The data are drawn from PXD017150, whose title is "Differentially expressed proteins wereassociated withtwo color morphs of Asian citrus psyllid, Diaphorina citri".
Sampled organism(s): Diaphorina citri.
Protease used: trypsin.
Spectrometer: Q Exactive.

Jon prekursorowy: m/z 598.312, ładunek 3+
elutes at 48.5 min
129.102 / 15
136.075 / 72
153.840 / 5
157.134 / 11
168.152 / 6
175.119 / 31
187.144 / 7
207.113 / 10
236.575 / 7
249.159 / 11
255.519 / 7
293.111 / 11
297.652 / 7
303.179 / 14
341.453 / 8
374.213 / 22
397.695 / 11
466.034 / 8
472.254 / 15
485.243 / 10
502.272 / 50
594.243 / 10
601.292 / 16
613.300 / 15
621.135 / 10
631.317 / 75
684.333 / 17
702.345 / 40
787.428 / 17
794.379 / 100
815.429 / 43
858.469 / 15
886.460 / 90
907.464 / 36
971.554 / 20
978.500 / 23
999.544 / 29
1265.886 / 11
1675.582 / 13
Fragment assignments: immonium Y at 136.075; y1 at 175.119; internal YE at 293.111; y2 at 303.179; y3 at 374.213; y6++ at 397.695; b4 at 472.254; y4-NH3 at 485.243; y4 at 502.272; b5 at 601.292; y5-H2O at 613.300; y5 at 631.317; b6-H2O at 684.333; b6 at 702.345; a7 at 787.428; y6 at 794.379; b7 at 815.429; a8 at 858.469; b8 at 886.460; y7 at 907.464; a9 at 971.554; y8 at 978.500; b9 at 999.544
Match: SRLDETLALYEQAQR
Match probability: 99%
Modifications: none
Intensity explained: 84%
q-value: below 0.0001
Source protein: Paramyosin, long form (LOC103508718, A0A3Q0IRX6)
Organism: Diaphorina citri
Observed mass: 1791.914 Da
Order not shown by the fragments: S1-D4